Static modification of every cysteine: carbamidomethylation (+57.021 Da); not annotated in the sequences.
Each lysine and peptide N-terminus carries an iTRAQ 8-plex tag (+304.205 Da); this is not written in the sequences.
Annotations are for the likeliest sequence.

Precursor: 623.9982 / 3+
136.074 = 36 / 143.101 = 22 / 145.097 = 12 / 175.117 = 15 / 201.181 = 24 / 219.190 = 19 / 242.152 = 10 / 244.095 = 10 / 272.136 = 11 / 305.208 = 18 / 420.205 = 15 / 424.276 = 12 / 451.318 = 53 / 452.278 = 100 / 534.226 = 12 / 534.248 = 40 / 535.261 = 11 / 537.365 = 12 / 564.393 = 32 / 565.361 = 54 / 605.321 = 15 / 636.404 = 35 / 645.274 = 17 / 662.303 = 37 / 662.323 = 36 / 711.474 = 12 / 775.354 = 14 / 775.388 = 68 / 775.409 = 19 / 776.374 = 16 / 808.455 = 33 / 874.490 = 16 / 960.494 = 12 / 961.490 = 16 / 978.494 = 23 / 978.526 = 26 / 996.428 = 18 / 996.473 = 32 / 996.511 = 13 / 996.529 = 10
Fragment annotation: y_1 +R 175.117 | y_3 +MN 420.205 | y_4 +N 534.248 | y_5 +Q 662.303 | y_6 +L 775.388 | y_8 +SV 961.490 | b_1 +F 452.278 | b_2 +L 565.361 | b_3 +A 636.404 | b_5 +GD 808.455 | b_7 +TS 996.529 | y_2-NH3 272.136 | y_5-NH3 645.274 | b_7-H2O 978.526 | a_2 537.365 | LQ internal 242.152 | AGD internal 244.095
Peptide: FLAGDTSVLQNMNR
Probability correct: 99%
Modifications: only the fixed ones
Theoretical neutral mass: 1868.9721 Da
Error: +0.3 ppm
Share of listed intensity explained: 52%
Bonds covered: 11 of 13
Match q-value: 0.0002
Residues whose order the peaks leave open: G4-D5, M12-N13

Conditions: The sample was obtained from Arachis hypogaea. The peptides come from proteins digested with trypsin. The mass spectrometer used for acquisition was TripleTOF 5600.